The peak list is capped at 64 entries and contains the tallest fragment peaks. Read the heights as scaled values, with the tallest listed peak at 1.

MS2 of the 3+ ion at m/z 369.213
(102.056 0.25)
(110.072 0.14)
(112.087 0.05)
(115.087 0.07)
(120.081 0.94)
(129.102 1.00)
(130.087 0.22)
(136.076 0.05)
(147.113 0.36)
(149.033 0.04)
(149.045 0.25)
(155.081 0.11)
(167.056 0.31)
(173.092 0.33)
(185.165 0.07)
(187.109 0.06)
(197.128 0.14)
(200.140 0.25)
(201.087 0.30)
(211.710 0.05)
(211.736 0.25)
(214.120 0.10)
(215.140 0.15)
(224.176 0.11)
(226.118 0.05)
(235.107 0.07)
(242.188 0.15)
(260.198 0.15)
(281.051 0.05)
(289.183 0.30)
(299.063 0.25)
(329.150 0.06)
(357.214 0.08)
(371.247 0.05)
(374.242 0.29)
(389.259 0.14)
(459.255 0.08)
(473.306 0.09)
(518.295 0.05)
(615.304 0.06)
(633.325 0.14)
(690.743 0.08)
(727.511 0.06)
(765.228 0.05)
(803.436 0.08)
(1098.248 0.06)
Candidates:
* KLFEDVNIK: secure, 99%
Modifications: none; Theoretical neutral mass: 1104.6179 Da; Matched intensity: 51%
Peak identities:
(102.056 0.25) (E immonium)
(110.072 0.14) (n/a)
(112.087 0.05) (n/a)
(115.087 0.07) (n/a)
(120.081 0.94) (F immonium)
(129.102 1.00) (y1-H2O)
(130.087 0.22) (y1-NH3)
(136.076 0.05) (n/a)
(147.113 0.36) (y1)
(149.033 0.04) (n/a)
(149.045 0.25) (n/a)
(155.081 0.11) (n/a)
(167.056 0.31) (n/a)
(173.092 0.33) (n/a)
(185.165 0.07) (n/a)
(187.109 0.06) (n/a)
(197.128 0.14) (n/a)
(200.140 0.25) (n/a)
(201.087 0.30) (n/a)
(211.710 0.05) (n/a)
(211.736 0.25) (n/a)
(214.120 0.10) (n/a)
(215.140 0.15) (n/a)
(224.176 0.11) (b2-H2O)
(226.118 0.05) (n/a)
(235.107 0.07) (n/a)
(242.188 0.15) (b2)
(260.198 0.15) (y2)
(281.051 0.05) (n/a)
(289.183 0.30) (n/a)
(299.063 0.25) (n/a)
(329.150 0.06) (internal-DVN)
(357.214 0.08) (y3-NH3)
(371.247 0.05) (b3-H2O)
(374.242 0.29) (y3)
(389.259 0.14) (b3)
(459.255 0.08) (n/a)
(473.306 0.09) (y4)
(518.295 0.05) (b4)
(615.304 0.06) (n/a)
(633.325 0.14) (b5)
(690.743 0.08) (n/a)
(727.511 0.06) (n/a)
(765.228 0.05) (n/a)
(803.436 0.08) (n/a)
(1098.248 0.06) (n/a)

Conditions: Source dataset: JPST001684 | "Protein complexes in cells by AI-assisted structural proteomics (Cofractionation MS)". The analysed material came from Bacillus subtilis subsp. subtilis str. 168. Conditions of this sample: strain: 168. The enzyme used for digestion was trypsin. Spectra from Q Exactive.